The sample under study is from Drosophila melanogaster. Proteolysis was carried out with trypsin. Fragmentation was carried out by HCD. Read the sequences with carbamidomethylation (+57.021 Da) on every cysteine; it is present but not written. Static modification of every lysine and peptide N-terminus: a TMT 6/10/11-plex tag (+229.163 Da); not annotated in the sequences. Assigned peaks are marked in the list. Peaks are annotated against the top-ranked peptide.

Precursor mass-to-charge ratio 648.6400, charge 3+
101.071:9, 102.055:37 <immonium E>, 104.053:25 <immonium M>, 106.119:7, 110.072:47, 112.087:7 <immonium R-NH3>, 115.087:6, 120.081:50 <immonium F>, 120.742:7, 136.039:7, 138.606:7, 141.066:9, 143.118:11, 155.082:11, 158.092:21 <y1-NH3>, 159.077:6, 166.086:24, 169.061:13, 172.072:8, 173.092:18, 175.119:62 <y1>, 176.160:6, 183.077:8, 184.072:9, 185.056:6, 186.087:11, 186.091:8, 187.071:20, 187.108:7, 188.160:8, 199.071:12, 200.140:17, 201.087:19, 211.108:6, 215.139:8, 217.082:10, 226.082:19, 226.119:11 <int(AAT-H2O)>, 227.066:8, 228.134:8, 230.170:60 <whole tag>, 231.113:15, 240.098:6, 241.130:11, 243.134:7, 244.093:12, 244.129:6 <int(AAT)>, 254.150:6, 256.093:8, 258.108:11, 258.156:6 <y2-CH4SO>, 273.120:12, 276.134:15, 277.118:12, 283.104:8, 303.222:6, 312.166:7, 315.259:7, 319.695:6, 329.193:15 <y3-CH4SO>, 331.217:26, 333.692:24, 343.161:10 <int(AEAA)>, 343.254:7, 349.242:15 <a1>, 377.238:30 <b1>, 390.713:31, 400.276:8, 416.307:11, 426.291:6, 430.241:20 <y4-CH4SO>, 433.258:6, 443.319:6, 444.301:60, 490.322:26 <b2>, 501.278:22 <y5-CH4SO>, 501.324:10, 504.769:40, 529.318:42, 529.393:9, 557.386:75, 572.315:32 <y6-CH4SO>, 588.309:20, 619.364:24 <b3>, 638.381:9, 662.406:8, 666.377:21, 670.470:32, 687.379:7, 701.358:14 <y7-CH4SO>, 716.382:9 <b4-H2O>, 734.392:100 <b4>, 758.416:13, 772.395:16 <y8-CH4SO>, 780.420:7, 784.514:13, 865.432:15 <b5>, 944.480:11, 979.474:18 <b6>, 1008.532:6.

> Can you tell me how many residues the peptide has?
15 amino acid residues.

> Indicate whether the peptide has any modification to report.
Yep: oxidation on M14.

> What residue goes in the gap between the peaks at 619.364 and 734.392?
The gap is 115.028, which matches aspartate (D), residue mass 115.027.

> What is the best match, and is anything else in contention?
FIEDMNEAEAATAM[+15.9949]R
Match confidence: 0.99
Could also be: -

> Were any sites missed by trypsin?
None present.